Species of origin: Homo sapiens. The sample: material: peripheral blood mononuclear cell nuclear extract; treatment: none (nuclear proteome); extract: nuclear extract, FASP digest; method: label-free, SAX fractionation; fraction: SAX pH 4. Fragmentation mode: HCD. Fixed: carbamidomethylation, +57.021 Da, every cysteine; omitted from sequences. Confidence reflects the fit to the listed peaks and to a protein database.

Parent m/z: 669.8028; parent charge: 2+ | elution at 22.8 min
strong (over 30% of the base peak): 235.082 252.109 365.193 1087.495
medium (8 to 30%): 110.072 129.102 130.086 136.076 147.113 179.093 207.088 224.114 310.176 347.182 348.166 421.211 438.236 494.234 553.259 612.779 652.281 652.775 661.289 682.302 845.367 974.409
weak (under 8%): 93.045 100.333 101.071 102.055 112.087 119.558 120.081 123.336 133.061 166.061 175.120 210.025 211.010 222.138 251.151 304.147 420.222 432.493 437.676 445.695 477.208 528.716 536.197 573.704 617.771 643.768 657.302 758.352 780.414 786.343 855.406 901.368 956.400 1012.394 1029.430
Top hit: NHLEYEDQYK, confident
Mods: none
Elemental formula: C59H83N15O21
Mass error: +1.7 ppm
Intensity explained: 85%
Source protein: Double-strand-break repair protein rad21 homolog (RAD21, O60216)
Position in protein: 207-216
Organism: Homo sapiens
Neutral mass: 1337.591 Da
Ion assignments: b2 252.109, b2-17 235.082, y8 1087.495, b3 365.193, y1-18 129.102, imm(Y) 136.076, y1 147.113, imm(H) 110.072, y7 974.409, precursor-17^2 661.289, y6 845.367, y2 310.176, y9^2 612.779, y1-17 130.086, b4 494.234, y3 438.236, y4 553.259, a2 224.114, b3-17 348.166, b3-18 347.182, y3-17 421.211, y5 682.302, HL internal 251.151, b7 901.368, imm(E) 102.055, y3-18 420.222, b6 786.343, b5 657.302, y7-18 956.400, imm(Q) 101.071, YEDQ internal 536.197, b8 1029.430, b4-17 477.208, b8-17 1012.394